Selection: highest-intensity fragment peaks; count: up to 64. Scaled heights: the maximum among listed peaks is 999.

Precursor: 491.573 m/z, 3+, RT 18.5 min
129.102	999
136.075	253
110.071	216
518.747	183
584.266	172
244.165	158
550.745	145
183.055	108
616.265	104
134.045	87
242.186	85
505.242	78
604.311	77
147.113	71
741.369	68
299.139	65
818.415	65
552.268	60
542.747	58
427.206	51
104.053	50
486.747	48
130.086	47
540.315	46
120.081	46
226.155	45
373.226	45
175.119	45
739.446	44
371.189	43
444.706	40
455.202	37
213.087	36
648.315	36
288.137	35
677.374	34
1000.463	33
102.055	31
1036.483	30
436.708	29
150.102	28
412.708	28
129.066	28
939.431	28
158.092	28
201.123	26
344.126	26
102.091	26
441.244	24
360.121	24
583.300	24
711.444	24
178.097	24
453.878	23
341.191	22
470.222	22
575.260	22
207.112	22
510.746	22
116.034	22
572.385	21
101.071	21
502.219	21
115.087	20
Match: LKMPDM[Oxidation]HVNM[Oxidation]PK (99%)
PTMs: oxidation on M6 and oxidation on M10; Elemental formula: C62H105N17O18S3; Theoretical neutral mass: 1471.6986 Da; Matched intensity: 65%; Bonds covered: 10 of 11; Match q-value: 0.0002
Assigned peaks: immonium M 104.05 | immonium H 110.07 | y1-H2O 129.10 | y1-NH3 130.09 | y1 147.11 | y2-H2O 226.16 | b2 242.19 | y2 244.17 | internal MPD 344.13 | internal PDM[Oxidation] 360.12 | y6 2+ 371.19 | b3 373.23 | y7-CH4SO 2+ 412.71 | y4-CH4SO 441.24 | y7 2+ 444.71 | y11 3+ 453.88 | y8-CH4SO 2+ 470.22 | y8 2+ 502.22 | y4 505.24 | y9-CH4SO 2+ 518.75 | y5-CH4SO 540.32 | y9 2+ 550.75 | y10-CH4SO 2+ 584.27 | y5 604.31 | y10 2+ 616.27 | y6-CH4SO 677.37 | y6 741.37 | y8-CH4SO 939.43 | y9-CH4SO 1036.48

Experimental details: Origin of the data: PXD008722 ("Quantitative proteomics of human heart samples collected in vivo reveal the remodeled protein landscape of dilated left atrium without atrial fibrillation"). Species sampled: Homo sapiens. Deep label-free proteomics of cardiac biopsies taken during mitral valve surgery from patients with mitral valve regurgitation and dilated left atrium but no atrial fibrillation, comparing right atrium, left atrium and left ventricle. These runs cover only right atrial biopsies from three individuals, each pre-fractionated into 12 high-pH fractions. The peptides come from proteins digested with trypsin. The spectra come from Q Exactive, and fragmentation was by HCD.